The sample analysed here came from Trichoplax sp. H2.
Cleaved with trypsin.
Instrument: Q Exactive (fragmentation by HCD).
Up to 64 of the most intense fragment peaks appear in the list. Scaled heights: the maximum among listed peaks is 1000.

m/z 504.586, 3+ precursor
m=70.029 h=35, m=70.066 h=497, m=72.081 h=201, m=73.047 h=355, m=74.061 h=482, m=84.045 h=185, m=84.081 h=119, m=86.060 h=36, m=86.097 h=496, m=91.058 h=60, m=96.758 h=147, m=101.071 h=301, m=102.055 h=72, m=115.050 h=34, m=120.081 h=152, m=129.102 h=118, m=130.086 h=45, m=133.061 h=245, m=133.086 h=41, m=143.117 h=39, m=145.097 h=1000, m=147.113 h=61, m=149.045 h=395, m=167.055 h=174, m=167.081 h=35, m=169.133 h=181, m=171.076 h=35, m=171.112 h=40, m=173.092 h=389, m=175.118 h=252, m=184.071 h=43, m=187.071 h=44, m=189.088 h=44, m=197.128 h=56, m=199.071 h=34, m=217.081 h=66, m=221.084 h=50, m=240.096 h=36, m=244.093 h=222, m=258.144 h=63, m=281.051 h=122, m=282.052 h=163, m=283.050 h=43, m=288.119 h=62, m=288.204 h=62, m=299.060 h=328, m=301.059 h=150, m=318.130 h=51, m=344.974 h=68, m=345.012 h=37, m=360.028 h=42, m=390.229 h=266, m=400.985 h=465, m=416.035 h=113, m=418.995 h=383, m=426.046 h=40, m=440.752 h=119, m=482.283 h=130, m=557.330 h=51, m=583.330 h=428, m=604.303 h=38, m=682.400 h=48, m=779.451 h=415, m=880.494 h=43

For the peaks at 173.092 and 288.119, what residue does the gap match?
Gap of 115.027 observed, consistent with residue mass 115.027 for aspartate (D).

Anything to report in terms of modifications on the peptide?
Negative.

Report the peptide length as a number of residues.
A total of 14 residues.

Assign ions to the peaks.
y1 175.118; y2 288.204; y4 482.283; y5 583.330; y6 682.400; y7 779.451; y7^2+ 390.229; y8 880.494; y8^2+ 440.752; b2 173.092; b3 288.119; y11-17^2+ 604.303; a1 74.061; a2 145.097; internal PV-28 169.133; internal AD 187.071; internal SE-28 189.088; internal PV 197.128; internal SE-18 199.071; internal SE 217.081; internal DQ 244.093; internal VTG 258.144; internal SET 318.130; immonium P 70.066; immonium V 72.081; immonium E-18 84.045; immonium L/I 86.097; immonium Q 101.071; immonium E 102.055

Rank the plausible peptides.
TADQSETPVTGHIR (secure, 99%)

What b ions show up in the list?
b2 and b3.

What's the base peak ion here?
What appears at m/z 145.097 is a2, namely the first 2 residues (TA), charge 1+, minus CO.

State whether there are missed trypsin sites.
None.